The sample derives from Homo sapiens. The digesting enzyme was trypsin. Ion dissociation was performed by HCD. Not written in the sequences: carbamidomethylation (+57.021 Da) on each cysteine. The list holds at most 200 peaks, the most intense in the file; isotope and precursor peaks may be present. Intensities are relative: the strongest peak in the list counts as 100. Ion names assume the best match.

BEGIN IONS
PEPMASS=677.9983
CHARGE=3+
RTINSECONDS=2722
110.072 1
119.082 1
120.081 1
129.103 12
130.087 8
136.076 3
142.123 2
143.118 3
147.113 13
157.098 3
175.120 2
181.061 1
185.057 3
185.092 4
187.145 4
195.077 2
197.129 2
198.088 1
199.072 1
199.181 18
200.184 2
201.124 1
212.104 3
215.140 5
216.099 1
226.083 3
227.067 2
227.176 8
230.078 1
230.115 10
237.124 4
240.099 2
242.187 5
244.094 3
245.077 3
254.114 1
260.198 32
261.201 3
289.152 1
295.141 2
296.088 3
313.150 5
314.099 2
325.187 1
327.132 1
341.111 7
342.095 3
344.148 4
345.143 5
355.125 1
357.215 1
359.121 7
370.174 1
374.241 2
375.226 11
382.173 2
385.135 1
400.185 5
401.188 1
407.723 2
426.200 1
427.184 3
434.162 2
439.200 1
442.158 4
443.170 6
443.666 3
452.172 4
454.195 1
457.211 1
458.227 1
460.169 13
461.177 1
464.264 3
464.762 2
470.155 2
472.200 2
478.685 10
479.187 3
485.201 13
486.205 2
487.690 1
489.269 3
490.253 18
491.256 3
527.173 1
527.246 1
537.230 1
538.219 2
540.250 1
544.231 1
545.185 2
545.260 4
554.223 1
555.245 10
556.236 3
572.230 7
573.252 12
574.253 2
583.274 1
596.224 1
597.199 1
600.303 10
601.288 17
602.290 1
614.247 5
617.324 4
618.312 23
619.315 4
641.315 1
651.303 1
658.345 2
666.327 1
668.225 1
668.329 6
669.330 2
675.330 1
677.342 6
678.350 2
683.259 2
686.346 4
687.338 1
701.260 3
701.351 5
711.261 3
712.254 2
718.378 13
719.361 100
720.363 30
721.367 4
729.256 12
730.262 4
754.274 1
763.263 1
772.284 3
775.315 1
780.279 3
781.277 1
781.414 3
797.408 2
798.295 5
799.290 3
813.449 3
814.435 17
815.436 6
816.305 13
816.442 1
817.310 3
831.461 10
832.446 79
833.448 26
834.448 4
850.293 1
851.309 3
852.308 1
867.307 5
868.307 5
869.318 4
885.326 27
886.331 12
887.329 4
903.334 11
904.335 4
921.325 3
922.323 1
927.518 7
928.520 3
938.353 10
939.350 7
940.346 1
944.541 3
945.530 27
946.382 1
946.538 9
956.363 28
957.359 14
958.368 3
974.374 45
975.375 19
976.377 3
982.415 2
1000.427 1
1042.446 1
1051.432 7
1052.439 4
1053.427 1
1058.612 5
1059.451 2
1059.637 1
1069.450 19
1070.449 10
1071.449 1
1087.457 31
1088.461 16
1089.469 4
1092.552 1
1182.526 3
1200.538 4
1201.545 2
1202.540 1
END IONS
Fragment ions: 147.113 y1 +K, 260.198 y2 +L, 375.226 y3 +N(deam), 490.253 y4 +D, 618.312 y5 +Q, 719.361 y6 +T, 832.446 y7 +L, 945.530 y8 +I, 1058.612 y9 +L, 185.092 b2 +SP, 400.185 b4 +SQ, 457.211 b5 +G, 572.230 b6 +D, 816.305 b8 +ED, 903.334 b9 +S, 974.374 b10 +A, 1087.457 b11 +L, 1200.538 b12 +I, 129.103 y1-H2O, 130.087 y1-NH3, 242.187 y2-H2O, 357.215 y3-H2O, 600.303 y5-H2O, 601.288 y5-NH3, 701.351 y6-H2O, 814.435 y7-H2O, 407.723 y7-H2O²⁺, 927.518 y8-H2O, 464.264 y8-H2O²⁺, 254.114 b3-H2O, 382.173 b4-H2O, 439.200 b5-H2O, 554.223 b6-H2O, 683.259 b7-H2O, 798.295 b8-H2O, 885.326 b9-H2O, 956.363 b10-H2O, 1069.450 b11-H2O, 1182.526 b12-H2O, 157.098 a2, 946.382 a10, 187.145 int. LT-CO, 197.129 int. LT-H2O, 198.088 int. SQ-H2O, 199.181 int. LI-CO, 212.104 int. TQ-H2O, 215.140 int. LT, 216.099 int. SQ, 227.067 int. DE-H2O, 227.176 int. LI, 230.115 int. TQ, 244.094 int. QD, 245.077 int. DE, 295.141 int. PSQ-H2O, 313.150 int. PSQ, 327.132 int. TQD-H2O, 344.148 int. DN(deam)L, 345.143 int. TQD, 359.121 int. QDN(deam), 370.174 int. PSQG, 458.227 int. LTQD, 460.169 int. TQDN(deam), 485.201 int. PSQGD, 614.247 int. PSQGDE, 200.184 int. LI-CO isotope, 261.201 y2 isotope, 401.188 b4 isotope, 461.177 int. TQDN(deam) isotope, 464.762 y8-H2O²⁺ isotope, 486.205 int. PSQGD isotope, 491.256 y4 isotope, 602.290 y5-NH3 isotope, 619.315 y5 isotope, 720.363 y6 isotope, 721.367 y6 2nd isotope, 815.436 y7-H2O isotope, 816.442 y7-H2O 2nd isotope, 817.310 b8 isotope, 833.448 y7 isotope, 834.448 y7 2nd isotope, 886.331 b9-H2O isotope, 887.329 b9-H2O 2nd isotope, 904.335 b9 isotope, 928.520 y8-H2O isotope, 946.538 y8 isotope, 957.359 b10-H2O isotope, 958.368 b10-H2O 2nd isotope, 975.375 b10 isotope, 976.377 b10 2nd isotope, 1070.449 b11-H2O isotope, 1071.449 b11-H2O 2nd isotope, 1088.461 b11 isotope, 1089.469 b11 2nd isotope, 1201.545 b12 isotope, 1202.540 b12 2nd isotope
Possible identities: {"SPSQGDEDSALILTQDN(deam)LK": 0.95}
Modified residues: deamidation on N17 | Calculated mass: 2030.9644 Da | Error: +4.3 ppm | Cleavages seen: 15 of 18 | Source protein: Phosphatidylinositol-3-phosphate phosphatase MTMR7 (MTMR7, Q9Y216) | Residues: 593-611 | Measured neutral mass: 2030.973 Da | Order taken from the database: S1-P2, S3-Q4, E7-D8